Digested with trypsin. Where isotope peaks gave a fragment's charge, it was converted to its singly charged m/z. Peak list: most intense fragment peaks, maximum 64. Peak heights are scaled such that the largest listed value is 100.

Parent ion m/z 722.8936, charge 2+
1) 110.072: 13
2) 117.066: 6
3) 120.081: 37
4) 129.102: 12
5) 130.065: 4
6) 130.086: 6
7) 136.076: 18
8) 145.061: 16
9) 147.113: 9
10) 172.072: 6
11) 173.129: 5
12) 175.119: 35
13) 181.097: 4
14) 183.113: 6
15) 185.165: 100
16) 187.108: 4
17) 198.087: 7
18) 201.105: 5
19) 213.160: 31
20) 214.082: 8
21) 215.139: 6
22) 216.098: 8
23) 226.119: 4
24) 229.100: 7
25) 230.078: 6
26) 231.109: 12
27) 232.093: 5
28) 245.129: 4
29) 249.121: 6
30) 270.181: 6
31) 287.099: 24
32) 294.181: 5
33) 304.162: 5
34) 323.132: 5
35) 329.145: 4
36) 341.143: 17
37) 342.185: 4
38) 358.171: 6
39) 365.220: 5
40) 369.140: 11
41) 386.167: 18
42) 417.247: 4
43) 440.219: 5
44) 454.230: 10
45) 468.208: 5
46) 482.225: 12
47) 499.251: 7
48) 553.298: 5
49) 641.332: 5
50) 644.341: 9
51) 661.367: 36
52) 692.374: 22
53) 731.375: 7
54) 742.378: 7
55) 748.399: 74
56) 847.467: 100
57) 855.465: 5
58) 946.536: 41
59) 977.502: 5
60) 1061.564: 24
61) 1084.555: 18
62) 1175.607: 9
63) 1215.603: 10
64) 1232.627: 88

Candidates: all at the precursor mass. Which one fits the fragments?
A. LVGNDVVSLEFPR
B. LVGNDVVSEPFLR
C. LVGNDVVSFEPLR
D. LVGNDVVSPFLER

Best fit: D

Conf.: firm, 99%
Interpreted peaks: a2 (185.165), y7 (847.467), y11 (1232.627), y6 (748.399), y8 (946.536), immonium F (120.081), y5 (661.367), y1 (175.119), b2 (213.160), internal GND (287.099), y9 (1061.564), internal VGND (386.167), b5-NH3 (482.225), y11-NH3 (1215.603), y10 (1175.607), y5-NH3 (644.341), b5 (499.251), y6-NH3 (731.375), internal GN (172.072), b3 (270.181), internal ND (230.078), y2 (304.162), internal PF (245.129), y3 (417.247), internal VS (187.108), internal NDV (329.145)